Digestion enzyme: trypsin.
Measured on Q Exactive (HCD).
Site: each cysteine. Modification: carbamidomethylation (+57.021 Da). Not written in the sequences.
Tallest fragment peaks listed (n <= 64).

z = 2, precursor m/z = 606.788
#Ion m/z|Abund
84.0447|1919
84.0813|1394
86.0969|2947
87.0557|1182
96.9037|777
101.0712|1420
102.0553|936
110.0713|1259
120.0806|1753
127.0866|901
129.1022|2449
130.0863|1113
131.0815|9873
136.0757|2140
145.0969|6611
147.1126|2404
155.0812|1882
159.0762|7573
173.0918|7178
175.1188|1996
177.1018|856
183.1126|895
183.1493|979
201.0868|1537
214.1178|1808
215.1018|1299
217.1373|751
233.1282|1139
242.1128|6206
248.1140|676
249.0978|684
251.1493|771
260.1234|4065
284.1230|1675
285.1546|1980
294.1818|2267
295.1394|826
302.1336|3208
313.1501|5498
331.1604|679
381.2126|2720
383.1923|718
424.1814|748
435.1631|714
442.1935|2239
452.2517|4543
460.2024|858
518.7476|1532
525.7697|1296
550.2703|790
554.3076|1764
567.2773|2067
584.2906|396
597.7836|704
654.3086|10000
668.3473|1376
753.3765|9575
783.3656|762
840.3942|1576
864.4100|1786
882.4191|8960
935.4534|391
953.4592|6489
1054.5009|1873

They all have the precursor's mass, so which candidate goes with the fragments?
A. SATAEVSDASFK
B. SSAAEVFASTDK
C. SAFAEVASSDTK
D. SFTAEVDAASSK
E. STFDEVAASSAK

A

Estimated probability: 99%
Fragment ions: 84.0447 = imm. E-H2O; 84.0813 = imm. K-NH3; 102.0553 = imm. E; 120.0806 = imm. F; 129.1022 = y1-H2O; 130.0863 = y1-NH3; 131.0815 = a2; 145.0969 = internal AT-CO; 147.1126 = y1; 155.0812 = internal AT-H2O; 159.0762 = b2; 173.0918 = internal AT; 201.0868 = internal AE; 242.1128 = b3-H2O; 260.1234 = b3; 284.1230 = internal TAE-H2O; 294.1818 = y2; 302.1336 = internal TAE; 313.1501 = b4-H2O; 331.1604 = b4; 381.2126 = y3; 442.1935 = b5-H2O; 452.2517 = y4; 460.2024 = b5; 518.7476 = y10-H2O++; 567.2773 = y5; 597.7836 = precursor-H2O++; 654.3086 = y6; 753.3765 = y7; 864.4100 = y8-H2O; 882.4191 = y8; 935.4534 = y9-H2O; 953.4592 = y9; 1054.5009 = y10